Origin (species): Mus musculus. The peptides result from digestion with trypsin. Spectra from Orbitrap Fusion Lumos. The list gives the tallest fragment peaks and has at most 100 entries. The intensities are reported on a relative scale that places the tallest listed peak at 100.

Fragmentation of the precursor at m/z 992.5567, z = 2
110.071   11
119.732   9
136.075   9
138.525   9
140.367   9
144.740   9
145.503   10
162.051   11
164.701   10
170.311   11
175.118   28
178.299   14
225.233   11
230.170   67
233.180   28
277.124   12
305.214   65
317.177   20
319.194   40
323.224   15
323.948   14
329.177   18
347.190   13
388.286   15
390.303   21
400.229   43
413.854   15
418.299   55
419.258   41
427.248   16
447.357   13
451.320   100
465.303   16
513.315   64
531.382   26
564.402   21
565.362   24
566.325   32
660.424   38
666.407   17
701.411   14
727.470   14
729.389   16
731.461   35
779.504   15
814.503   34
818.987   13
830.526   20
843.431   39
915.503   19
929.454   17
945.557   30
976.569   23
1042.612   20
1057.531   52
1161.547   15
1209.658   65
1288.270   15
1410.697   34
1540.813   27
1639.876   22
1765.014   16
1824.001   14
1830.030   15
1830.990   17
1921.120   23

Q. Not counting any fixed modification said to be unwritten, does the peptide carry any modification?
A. Yes - a TMTpro tag on the N-terminus and a TMTpro tag on K11.

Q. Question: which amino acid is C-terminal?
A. The residue is lysine (K).

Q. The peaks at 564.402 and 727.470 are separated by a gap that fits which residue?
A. Measured gap 163.068 versus residue mass 163.063: a match to tyrosine (Y).

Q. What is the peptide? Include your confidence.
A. (+304.21)-NFYNVDISYLK(+304.21)
Confidence: 0.99
Other possibilities: none close

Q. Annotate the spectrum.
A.
136.075: immonium Y
305.214: cleaved tag
419.258: b1
451.320: y1
564.402: y2
566.325: b2
727.470: y3
729.389: b3
814.503: y4
843.431: b4
1042.612: y6
1057.531: b6

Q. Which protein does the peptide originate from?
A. Cathepsin B (Ctsb, P10605), residues 46 to 56.

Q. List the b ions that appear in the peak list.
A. b1, b2, b3, b4 and b6.

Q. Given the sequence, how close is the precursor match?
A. The expected m/z is 992.5554, making the error +1.3 ppm.

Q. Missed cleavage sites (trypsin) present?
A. No missed cleavages.